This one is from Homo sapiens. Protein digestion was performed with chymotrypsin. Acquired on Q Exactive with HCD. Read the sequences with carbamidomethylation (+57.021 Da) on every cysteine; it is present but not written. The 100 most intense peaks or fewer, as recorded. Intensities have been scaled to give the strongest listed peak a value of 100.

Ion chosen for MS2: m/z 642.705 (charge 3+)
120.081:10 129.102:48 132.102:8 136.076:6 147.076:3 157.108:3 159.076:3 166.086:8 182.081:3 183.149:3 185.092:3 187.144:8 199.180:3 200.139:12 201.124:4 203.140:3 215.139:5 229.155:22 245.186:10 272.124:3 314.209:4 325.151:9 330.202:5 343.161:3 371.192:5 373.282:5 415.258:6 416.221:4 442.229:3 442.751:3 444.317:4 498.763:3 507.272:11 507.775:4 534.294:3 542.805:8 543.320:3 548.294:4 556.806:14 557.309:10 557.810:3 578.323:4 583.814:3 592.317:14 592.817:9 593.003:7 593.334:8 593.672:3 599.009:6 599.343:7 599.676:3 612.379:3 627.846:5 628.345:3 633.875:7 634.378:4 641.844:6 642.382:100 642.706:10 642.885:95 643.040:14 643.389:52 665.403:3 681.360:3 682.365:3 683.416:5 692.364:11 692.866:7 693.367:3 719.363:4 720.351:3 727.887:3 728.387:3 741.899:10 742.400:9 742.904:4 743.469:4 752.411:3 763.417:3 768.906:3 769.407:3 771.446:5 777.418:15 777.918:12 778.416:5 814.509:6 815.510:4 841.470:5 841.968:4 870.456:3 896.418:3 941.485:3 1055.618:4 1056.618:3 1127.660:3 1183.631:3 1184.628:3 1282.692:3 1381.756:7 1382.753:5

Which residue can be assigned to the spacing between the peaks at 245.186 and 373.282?
The gap is 128.096, which matches lysine (K), residue mass 128.095.

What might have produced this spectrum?
KAQKADKNEVAAEVAKLL
ID confidence: confident, 99%

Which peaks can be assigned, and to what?
- b15++, 777.418
- parent+++ 13C, 643.040
- b10++, 556.806
- b11++, 592.317
- b15++ 13C, 777.918
- b2, 200.139
- b9++, 507.272
- b13++, 692.364
- parent+++, 642.706
- y2, 245.186
- b10++ 13C, 557.309
- b14++, 741.899
- b11++ 13C, 592.817
- internal NEV-H2O, 325.151
- b14++ 13C, 742.400
- y1, 132.102
- y3++, 187.144
- b13++ 13C, 692.866
- y13-H2O, 1381.756
- y12-H2O++, 633.875
- y8, 814.509
- internal EVAA, 371.192
- b16++, 841.470
- y3, 373.282
- b15++ 13C2, 778.416
- b12++, 627.846
- y13-H2O 13C, 1382.753
- y12-H2O++ 13C, 634.378
- b9++ 13C, 507.775
- b16++ 13C, 841.968
- b14++ 13C2, 742.904
- y7, 743.469
- y4, 444.317
- b10-NH3++, 548.294
- y8 13C, 815.510
- b11-NH3++, 583.814
- b9-NH3++, 498.763
- internal NEV, 343.161
- b8++, 442.751
- b15-NH3++, 768.906
- b11, 1183.631
- b15-NH3++ 13C, 769.407
- b12++ 13C, 628.345
- internal AAE, 272.124
- b11 13C, 1184.628
- b13++ 13C2, 693.367
- b10++ 13C2, 557.810

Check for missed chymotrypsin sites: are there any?
The missed-cleavage count is 1, with no cut after L17.